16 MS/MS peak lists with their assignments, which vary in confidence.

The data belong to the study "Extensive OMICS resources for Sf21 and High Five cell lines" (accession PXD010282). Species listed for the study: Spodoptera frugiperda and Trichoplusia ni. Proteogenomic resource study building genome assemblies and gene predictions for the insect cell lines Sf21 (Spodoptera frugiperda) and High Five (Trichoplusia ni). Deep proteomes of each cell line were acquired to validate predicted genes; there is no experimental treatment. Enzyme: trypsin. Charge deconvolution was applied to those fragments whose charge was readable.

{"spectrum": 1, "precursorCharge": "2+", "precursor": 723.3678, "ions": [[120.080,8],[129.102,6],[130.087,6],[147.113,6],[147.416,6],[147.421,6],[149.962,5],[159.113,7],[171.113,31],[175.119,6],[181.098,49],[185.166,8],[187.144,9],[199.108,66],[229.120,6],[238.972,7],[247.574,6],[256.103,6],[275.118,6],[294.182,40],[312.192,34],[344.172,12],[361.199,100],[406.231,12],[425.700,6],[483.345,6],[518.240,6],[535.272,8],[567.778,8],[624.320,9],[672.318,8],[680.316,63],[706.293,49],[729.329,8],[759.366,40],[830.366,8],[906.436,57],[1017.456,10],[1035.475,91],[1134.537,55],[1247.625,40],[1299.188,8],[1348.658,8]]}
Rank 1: PTIVEFSHETASK
Probability correct: 99%
Bond coverage: 9 of 12
Fragment assignments: {"y1": 147.11, "y4": 406.23, "y5": 535.27, "y7": 759.37, "y8": 906.44, "y9": 1035.48, "y9^2+": 518.24, "y10": 1134.54, "y10^2+": 567.78, "y11": 1247.63, "y11^2+": 624.32, "y12": 1348.66, "b2": 199.11, "b3": 312.19, "y1-H2O": 129.10, "y1-NH3": 130.09, "y9-H2O": 1017.46, "b2-H2O": 181.10, "b3-H2O": 294.18, "a2": 171.11, "internal VE": 229.12, "F immonium": 120.08}

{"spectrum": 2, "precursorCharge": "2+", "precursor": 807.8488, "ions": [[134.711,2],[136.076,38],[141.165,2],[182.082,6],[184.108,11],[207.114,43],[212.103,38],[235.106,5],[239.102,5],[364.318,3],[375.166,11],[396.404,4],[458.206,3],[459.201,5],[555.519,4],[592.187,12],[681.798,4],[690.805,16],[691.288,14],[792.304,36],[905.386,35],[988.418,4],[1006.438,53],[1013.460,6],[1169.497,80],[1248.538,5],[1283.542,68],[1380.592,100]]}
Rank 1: AYPNYTITVSDEGY, carrying a sodium ion in place of a proton (+21.982 Da) at an undetermined site
Probability correct: 90%
Protein match: Sex-regulated protein janus-A (LOC113496671, A0A7E5VUE7)
Fragment assignments: {"y1": 182.08, "y2": 239.10, "y5": 592.19, "y7": 792.30, "y8": 905.39, "y9": 1006.44, "y10": 1169.50, "y11": 1283.54, "y12": 1380.59, "b2": 235.11, "y9-H2O": 988.42, "a2": 207.11, "internal PN-CO": 184.11, "internal PN": 212.10, "internal YPN": 375.17, "Y immonium": 136.08}

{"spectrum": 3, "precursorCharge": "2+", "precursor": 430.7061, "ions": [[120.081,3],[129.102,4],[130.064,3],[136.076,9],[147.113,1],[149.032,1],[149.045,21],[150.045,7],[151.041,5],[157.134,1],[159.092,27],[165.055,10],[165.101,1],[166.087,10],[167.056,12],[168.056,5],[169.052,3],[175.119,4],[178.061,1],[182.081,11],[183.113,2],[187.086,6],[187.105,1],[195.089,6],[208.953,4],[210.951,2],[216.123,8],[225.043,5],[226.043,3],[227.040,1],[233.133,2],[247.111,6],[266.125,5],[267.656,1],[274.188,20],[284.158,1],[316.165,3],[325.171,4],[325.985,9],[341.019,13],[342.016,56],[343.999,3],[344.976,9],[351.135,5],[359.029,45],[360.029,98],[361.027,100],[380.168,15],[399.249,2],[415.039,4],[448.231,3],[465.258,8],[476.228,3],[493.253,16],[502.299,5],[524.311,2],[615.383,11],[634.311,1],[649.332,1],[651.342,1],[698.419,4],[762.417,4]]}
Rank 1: GHANIWY
Probability correct: 60%
Not ruled out: something unlisted, probability 40%
Fragment assignments: {"y1": 182.08, "b2": 195.09, "b3": 266.13, "b4": 380.17, "b5": 493.25, "b5-NH3": 476.23, "a5": 465.26, "Y immonium": 136.08, "W immonium": 159.09}

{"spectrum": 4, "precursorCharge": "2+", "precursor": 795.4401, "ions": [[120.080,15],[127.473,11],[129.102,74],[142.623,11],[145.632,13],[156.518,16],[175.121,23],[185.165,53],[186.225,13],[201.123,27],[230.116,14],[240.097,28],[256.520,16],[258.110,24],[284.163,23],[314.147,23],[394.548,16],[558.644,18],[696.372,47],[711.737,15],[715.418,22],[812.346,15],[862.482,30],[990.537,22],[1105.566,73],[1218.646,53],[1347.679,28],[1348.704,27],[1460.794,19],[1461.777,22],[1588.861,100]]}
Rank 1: KLELDQFNVDVIR via the M+1 peak
Probability correct: 99%
Bond coverage: 8 of 12
Fragment assignments: {"y1": 175.12, "y6": 715.42, "y7": 862.48, "y8": 990.54, "y9": 1105.57, "y10": 1218.65, "y11": 1347.68, "y12": 1460.79, "F immonium": 120.08}

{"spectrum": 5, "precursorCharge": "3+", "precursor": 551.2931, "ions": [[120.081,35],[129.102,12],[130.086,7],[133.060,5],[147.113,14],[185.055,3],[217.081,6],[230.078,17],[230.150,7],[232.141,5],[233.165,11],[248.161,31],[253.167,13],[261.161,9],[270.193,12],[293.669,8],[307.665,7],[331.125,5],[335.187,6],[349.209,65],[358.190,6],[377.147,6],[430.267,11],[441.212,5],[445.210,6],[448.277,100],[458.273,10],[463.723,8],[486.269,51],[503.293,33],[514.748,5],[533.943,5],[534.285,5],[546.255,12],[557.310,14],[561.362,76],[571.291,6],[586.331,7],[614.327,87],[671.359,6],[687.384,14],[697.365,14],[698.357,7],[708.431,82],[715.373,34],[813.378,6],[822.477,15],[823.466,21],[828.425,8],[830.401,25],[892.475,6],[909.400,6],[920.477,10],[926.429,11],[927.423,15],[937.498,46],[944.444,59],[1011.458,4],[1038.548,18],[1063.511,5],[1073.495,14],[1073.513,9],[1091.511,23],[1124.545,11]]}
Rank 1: IRSEQTN(+0.98)NFIVTTK
Probability correct: 95%
Bond coverage: 11 of 13; Protein match: Eukaryotic translation initiation factor 5B isoform X1 (LOC113501087, A0A7E5WB13)
Fragment assignments: {"y1": 147.11, "y2": 248.16, "y3": 349.21, "y4": 448.28, "y5": 561.36, "y6": 708.43, "y7": 822.48, "y8": 937.50, "y9": 1038.55, "b2": 270.19, "b4": 486.27, "b5": 614.33, "b5^2+": 307.67, "b6": 715.37, "b6^2+": 358.19, "b7": 830.40, "b8": 944.44, "b9": 1091.51, "b9^2+": 546.26, "y1-H2O": 129.10, "y1-NH3": 130.09, "y2-H2O": 230.15, "y4-H2O": 430.27, "y8-NH3": 920.48, "b2-NH3": 253.17, "b6-H2O": 697.37, "b7-NH3": 813.38, "b8-H2O": 926.43, "b8-NH3": 927.42, "b8-H2O^2+": 463.72, "b9-H2O": 1073.50, "a4": 458.27, "a5": 586.33, "a6": 687.38, "a9": 1063.51, "internal SE": 217.08, "internal N(+0.98)N": 230.08, "internal FI-CO": 233.17, "internal FI": 261.16, "internal TN(+0.98)N": 331.13, "internal N(+0.98)NF": 377.15, "F immonium": 120.08}

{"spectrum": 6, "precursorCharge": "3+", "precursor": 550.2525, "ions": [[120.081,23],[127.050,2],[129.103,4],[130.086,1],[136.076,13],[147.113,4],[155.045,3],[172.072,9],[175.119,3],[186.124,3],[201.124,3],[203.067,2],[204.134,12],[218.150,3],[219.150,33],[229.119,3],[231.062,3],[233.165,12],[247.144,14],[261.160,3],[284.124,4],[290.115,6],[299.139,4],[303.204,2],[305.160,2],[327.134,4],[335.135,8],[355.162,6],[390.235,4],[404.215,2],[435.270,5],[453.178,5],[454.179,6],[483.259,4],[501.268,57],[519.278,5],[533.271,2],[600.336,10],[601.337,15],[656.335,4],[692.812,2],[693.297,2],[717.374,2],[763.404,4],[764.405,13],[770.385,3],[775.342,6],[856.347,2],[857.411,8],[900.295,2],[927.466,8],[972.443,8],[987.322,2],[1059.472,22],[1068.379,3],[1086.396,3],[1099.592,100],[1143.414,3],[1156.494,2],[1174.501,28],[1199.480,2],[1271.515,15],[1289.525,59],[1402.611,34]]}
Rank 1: VFIDDSDSNHESVGK
Probability correct: 99%
Bond coverage: 14 of 14
Fragment assignments: {"y1": 147.11, "y2": 204.13, "y3": 303.20, "y4": 390.24, "y5": 519.28, "y6": 656.34, "y7": 770.39, "y8": 857.41, "y9": 972.44, "y10": 1059.47, "y11": 1174.50, "y12": 1289.53, "y13": 1402.61, "y14^2+": 775.34, "b2": 247.14, "y1-H2O": 129.10, "y1-NH3": 130.09, "y2-H2O": 186.12, "y5-H2O": 501.27, "y11-H2O": 1156.49, "y12-H2O": 1271.52, "y13-NH3^2+": 693.30, "a2": 219.15, "internal ID-CO": 201.12, "internal DS": 203.07, "internal ID": 229.12, "internal DD": 231.06, "internal FI-CO": 233.17, "internal FI": 261.16, "F immonium": 120.08}

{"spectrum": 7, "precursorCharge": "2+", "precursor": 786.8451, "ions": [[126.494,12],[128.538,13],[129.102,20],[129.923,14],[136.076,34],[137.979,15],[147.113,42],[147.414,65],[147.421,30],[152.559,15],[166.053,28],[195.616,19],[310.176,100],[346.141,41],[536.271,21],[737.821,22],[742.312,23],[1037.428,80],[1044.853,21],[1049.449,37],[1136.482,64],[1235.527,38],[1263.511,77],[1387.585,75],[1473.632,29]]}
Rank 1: VSSYSGAAYEPEYK and a sodium ion in place of a proton (+21.982 Da), position not fixed by the fragments
Probability correct: 40%
Not ruled out: something unlisted, probability 60%
Fragment assignments: {"y1": 147.11, "y2": 310.18, "y4": 536.27, "y9": 1049.45, "y10": 1136.48, "y13": 1473.63, "b10": 1037.43, "b12": 1263.51, "y1-H2O": 129.10, "Y immonium": 136.08}

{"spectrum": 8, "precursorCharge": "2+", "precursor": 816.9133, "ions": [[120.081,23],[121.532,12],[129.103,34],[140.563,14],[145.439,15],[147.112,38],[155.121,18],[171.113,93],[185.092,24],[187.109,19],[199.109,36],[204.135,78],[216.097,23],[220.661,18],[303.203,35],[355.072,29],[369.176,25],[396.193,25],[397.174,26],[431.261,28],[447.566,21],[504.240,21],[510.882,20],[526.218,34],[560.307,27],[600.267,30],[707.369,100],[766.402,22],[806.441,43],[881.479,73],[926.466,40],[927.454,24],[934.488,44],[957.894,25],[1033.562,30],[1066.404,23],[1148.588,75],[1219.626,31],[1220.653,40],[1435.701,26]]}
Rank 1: TPSQADVQVFEQVGK
Probability correct: 99%
Bond coverage: 13 of 14; Protein match: Elongation factor 1-beta' (LOC113507643, A0A7E5WZM8)
Fragment assignments: {"y1": 147.11, "y2": 204.14, "y3": 303.20, "y4": 431.26, "y5": 560.31, "y6": 707.37, "y7": 806.44, "y8": 934.49, "y9": 1033.56, "y10": 1148.59, "y11": 1219.63, "y14^2+": 766.40, "b2": 199.11, "b6": 600.27, "b9": 926.47, "y1-H2O": 129.10, "y2-NH3": 187.11, "b4-H2O": 396.19, "b4-NH3": 397.17, "a2": 171.11, "internal PS": 185.09, "internal SQ": 216.10, "F immonium": 120.08}

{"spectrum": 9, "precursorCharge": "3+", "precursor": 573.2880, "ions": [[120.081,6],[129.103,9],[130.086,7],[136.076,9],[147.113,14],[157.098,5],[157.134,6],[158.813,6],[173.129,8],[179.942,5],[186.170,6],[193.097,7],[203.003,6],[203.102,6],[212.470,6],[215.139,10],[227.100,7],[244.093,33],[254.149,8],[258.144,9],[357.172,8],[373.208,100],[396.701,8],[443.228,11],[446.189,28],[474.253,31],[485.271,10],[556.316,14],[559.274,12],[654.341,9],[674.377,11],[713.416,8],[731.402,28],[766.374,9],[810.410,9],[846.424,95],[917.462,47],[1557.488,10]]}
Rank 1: TTNELLEAN(+0.98)GSLTPEK
Probability correct: 90%
Bond coverage: 10 of 15; Protein match: Vacuolar protein-sorting-associated protein 36 (LOC113508447, A0A7E5X299)
Fragment assignments: {"y1": 147.11, "y3": 373.21, "y4": 474.25, "y6": 674.38, "y7": 731.40, "y8": 846.42, "y9": 917.46, "b2": 203.10, "b4": 446.19, "b5": 559.27, "y1-H2O": 129.10, "y1-NH3": 130.09, "y2-H2O": 258.14, "b6-H2O": 654.34, "internal LT": 215.14, "internal NE": 244.09}

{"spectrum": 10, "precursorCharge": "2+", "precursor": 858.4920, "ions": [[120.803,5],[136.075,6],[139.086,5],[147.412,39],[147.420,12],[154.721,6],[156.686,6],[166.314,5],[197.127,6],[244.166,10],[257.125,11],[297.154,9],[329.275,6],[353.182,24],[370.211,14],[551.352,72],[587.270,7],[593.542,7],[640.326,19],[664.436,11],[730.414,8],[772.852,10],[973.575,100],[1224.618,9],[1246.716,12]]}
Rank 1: QQLVSSVPPDIPPIPK via the M+1 peak
Probability correct: 90%
Bond coverage: 7 of 15; Protein match: protein-tyrosine-phosphatase (LOC113497970, A0A7E5VZB1)
Fragment assignments: {"y2": 244.17, "y5": 551.35, "y6": 664.44, "y9": 973.58, "y12": 1246.72, "b2": 257.13, "b3": 370.21, "b3-NH3": 353.18, "internal VP": 197.13}

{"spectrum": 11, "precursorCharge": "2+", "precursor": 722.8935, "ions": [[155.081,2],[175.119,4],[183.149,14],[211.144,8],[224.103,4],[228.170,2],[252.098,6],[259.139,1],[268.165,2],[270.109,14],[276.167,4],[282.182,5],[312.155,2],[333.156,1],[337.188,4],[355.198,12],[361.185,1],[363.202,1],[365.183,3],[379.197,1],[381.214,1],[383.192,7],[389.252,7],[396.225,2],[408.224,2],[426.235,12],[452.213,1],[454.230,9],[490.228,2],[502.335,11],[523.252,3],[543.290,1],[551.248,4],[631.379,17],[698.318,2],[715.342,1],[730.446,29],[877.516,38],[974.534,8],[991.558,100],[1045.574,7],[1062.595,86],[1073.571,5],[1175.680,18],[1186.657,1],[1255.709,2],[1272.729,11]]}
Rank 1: N(+0.98)GPLANFVEIITR
Probability correct: 98%
Bond coverage: 11 of 12; Protein match: Sortilin-related receptor (LOC113495973, A0A7E5VR08)
Fragment assignments: {"y1": 175.12, "y2": 276.17, "y3": 389.25, "y4": 502.34, "y5": 631.38, "y6": 730.45, "y7": 877.52, "y8": 991.56, "y9": 1062.60, "y10": 1175.68, "y11": 1272.73, "b3": 270.11, "b4": 383.19, "b5": 454.23, "b7": 715.34, "y2-NH3": 259.14, "y8-NH3": 974.53, "y9-NH3": 1045.57, "y11-NH3": 1255.71, "b3-H2O": 252.10, "b4-H2O": 365.18, "b6-NH3": 551.25, "b7-NH3": 698.32, "a4": 355.20, "a5": 426.24, "internal GP": 155.08, "internal PL-CO": 183.15, "internal PL": 211.14, "internal GPL": 268.17, "internal PLA": 282.18, "internal ANF": 333.16, "internal NFV": 361.19, "internal PLAN": 396.23, "internal NFVE": 490.23, "internal PLANF": 543.29}

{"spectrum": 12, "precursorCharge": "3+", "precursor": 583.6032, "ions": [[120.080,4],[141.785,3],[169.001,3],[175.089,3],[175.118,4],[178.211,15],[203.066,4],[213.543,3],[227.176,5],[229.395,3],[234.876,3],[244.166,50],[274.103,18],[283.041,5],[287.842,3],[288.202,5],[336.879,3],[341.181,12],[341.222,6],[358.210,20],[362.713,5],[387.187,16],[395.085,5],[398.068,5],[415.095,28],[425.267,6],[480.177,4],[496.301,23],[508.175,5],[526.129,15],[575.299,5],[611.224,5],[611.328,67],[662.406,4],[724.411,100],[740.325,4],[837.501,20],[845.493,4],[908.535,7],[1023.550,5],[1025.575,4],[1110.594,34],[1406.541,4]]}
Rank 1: MC(+47.98)DQISDAILDAHLR
Probability correct: 85%
Not ruled out: something unlisted, probability 15%
Bond coverage: 13 of 14
Fragment assignments: {"y1": 175.12, "y2": 288.20, "y3": 425.27, "y4": 496.30, "y5": 611.33, "y6": 724.41, "y6^2+": 362.71, "y7": 837.50, "y8": 908.54, "y9": 1023.55, "y10": 1110.59, "b2": 283.04, "b3": 398.07, "b4": 526.13, "internal SD": 203.07, "internal IL": 227.18, "internal SDA": 274.10, "internal ISDA": 387.19, "internal C(+47.98)DQ": 395.09, "internal C(+47.98)DQI": 508.18}

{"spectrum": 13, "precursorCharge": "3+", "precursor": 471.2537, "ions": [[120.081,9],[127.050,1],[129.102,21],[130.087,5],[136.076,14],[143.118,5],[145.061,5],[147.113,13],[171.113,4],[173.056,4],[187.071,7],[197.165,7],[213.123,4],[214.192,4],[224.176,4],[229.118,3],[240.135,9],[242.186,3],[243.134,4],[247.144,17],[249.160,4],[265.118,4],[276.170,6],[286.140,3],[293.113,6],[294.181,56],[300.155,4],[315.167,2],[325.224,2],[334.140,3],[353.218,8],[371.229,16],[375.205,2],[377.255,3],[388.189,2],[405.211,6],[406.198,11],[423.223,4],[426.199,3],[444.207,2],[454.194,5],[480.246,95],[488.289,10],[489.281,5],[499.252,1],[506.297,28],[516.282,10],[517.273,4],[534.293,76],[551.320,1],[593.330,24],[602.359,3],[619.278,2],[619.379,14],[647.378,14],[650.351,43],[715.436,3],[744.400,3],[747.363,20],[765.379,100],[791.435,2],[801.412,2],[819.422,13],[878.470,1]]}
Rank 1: KIEYIN(+0.98)GLGEFK
Probability correct: 99%
Bond coverage: 10 of 11
Fragment assignments: {"y1": 147.11, "y2": 294.18, "y3": 423.22, "y4": 480.25, "y5": 593.33, "y6": 650.35, "y7": 765.38, "y8": 878.47, "b2": 242.19, "b3": 371.23, "b4": 534.29, "b5": 647.38, "b7": 819.42, "y1-H2O": 129.10, "y1-NH3": 130.09, "y2-H2O": 276.17, "y3-H2O": 405.21, "y3-NH3": 406.20, "y7-H2O": 747.36, "b2-H2O": 224.18, "b3-H2O": 353.22, "b4-H2O": 516.28, "b6-H2O": 744.40, "b7-H2O": 801.41, "a2": 214.19, "a4": 506.30, "a5": 619.38, "a7": 791.44, "internal GL-CO": 143.12, "internal N(+0.98)G-CO": 145.06, "internal GL": 171.11, "internal N(+0.98)G": 173.06, "internal GE": 187.07, "internal IN(+0.98)": 229.12, "internal IE": 243.13, "internal EY-CO": 265.12, "internal IN(+0.98)G": 286.14, "internal EY": 293.11, "internal LGE": 300.16, "internal GEF": 334.14, "F immonium": 120.08, "Y immonium": 136.08}

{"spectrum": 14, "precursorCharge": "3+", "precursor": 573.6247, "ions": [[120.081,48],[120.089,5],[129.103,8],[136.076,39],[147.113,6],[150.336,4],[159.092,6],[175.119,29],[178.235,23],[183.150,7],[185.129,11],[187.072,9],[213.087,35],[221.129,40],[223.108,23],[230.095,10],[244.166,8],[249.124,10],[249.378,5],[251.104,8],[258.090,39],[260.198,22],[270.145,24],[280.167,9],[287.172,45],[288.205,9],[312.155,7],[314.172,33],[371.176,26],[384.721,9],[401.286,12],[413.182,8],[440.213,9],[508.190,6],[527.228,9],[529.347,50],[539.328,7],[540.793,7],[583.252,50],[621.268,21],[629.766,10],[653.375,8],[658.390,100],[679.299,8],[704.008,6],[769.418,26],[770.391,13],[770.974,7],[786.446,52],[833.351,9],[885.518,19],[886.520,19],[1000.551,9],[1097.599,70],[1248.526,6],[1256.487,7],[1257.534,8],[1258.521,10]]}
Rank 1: YSPC(+57.02)LPDVQEQLIR via the M+1 peak
Probability correct: 99%
Bond coverage: 11 of 13; Protein match: Elongation factor G, mitochondrial (LOC113501033, A0A7E5WAX9)
Fragment assignments: {"y1": 175.12, "y2": 288.21, "y3": 401.29, "y4": 529.35, "y5": 658.39, "y6": 786.45, "y7": 885.52, "y8": 1000.55, "y9": 1097.60, "b2": 251.10, "b4": 508.19, "b5": 621.27, "b7": 833.35, "y6-NH3": 769.42, "y6-H2O^2+": 384.72, "y9-NH3^2+": 540.79, "a2": 223.11, "internal PD": 213.09, "internal PC(+57.02)-CO": 230.10, "internal PC(+57.02)": 258.09, "internal PDV": 312.16, "internal PC(+57.02)L": 371.18, "internal PDVQ": 440.21, "internal PC(+57.02)LPD": 583.25, "Y immonium": 136.08, "y7 isotope": 886.52}

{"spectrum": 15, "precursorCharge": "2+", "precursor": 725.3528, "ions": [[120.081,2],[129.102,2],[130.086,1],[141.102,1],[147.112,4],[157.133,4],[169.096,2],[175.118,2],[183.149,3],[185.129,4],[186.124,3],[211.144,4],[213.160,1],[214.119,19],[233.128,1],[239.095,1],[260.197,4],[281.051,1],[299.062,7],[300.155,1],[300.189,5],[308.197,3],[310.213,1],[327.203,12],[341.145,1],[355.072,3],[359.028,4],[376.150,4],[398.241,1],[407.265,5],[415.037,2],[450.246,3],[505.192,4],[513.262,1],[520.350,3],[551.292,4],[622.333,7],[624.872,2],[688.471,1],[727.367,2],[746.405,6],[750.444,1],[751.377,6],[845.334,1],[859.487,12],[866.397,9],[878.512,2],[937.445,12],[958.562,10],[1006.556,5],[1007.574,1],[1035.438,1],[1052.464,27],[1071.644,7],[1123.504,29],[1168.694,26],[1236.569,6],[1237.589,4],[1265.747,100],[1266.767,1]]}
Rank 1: (+43.01)-AVLADADEATFQR
Probability correct: 85%
Not ruled out: something unlisted, probability 15%
Bond coverage: 10 of 12
Fragment assignments: {"y1": 175.12, "y3": 450.25, "y4": 551.29, "y5": 622.33, "y6": 751.38, "y7": 866.40, "y8": 937.45, "y9": 1052.46, "y10": 1123.50, "y11": 1236.57, "b2": 214.12, "b3": 327.20, "b4": 398.24, "b5": 513.26, "y9-NH3": 1035.44, "a2": 186.12, "internal LAD": 300.16, "F immonium": 120.08}

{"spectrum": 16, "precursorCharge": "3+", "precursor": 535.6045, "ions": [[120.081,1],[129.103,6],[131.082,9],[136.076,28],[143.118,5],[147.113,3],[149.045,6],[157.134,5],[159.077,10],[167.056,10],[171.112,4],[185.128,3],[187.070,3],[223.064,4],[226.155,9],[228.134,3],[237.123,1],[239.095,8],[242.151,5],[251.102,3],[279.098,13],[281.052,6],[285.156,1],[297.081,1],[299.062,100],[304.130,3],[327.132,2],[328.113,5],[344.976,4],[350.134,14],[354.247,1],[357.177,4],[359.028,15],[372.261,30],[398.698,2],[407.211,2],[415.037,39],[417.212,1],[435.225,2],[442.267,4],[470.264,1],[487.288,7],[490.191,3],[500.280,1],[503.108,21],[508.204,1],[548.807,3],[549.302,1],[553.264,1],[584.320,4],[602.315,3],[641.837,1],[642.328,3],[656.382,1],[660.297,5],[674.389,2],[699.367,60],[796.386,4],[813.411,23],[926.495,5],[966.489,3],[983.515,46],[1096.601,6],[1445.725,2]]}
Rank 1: GTYDAIGLNPDDPKK via the M+1 peak
Probability correct: 99%
Bond coverage: 12 of 14; Protein match: Protein-lysine N-methyltransferase LOC113508940 (LOC113508940, A0A7E5X5C5)
Fragment assignments: {"y1": 147.11, "y3": 372.26, "y4": 487.29, "y5": 602.32, "y6": 699.37, "y7": 813.41, "y7^2+": 407.21, "y8": 926.50, "y9": 983.52, "y10": 1096.60, "y10^2+": 548.81, "y11^2+": 584.32, "y12^2+": 641.84, "y13": 1445.73, "b2": 159.08, "b5": 508.20, "y1-H2O": 129.10, "y4-NH3": 470.26, "y7-NH3": 796.39, "y7-NH3^2+": 398.70, "y9-NH3": 966.49, "b3-H2O": 304.13, "b5-H2O": 490.19, "b7-H2O": 660.30, "a2": 131.08, "internal IG-CO": 143.12, "internal AI-CO": 157.13, "internal IG": 171.11, "internal AI": 185.13, "internal DA": 187.07, "internal PK": 226.16, "internal LN": 228.13, "internal AIG": 242.15, "internal YD-CO": 251.10, "internal YD": 279.10, "internal GLN": 285.16, "internal NPD": 327.13, "internal PDD": 328.11, "internal YDA": 350.13, "internal DAIG": 357.18, "internal PDDPK": 553.26, "Y immonium": 136.08}